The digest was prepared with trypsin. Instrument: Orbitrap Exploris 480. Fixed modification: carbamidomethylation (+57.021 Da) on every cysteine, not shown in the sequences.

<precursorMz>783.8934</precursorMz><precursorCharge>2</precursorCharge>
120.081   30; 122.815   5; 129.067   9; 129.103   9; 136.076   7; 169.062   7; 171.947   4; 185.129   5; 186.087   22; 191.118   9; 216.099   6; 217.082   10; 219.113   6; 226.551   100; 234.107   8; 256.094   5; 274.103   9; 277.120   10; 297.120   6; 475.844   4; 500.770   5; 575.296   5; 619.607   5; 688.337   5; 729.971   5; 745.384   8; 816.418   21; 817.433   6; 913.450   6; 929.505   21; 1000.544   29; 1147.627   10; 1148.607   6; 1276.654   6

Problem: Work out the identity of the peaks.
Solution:
234.107 → y2
745.384 → b7
816.418 → b8
929.505 → b9
1000.544 → b10
500.770 → b10(2+)
1147.627 → b11
1276.654 → b12
216.099 → y2-H2O
217.082 → y2-NH3
274.103 → y3-NH3
185.129 → internal IA
186.087 → internal GQ
191.118 → internal AF-CO
219.113 → internal AF
120.081 → immonium F
136.076 → immonium Y

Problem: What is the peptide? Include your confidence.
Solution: KPAYDGIAIAFEGQS
How sure: secure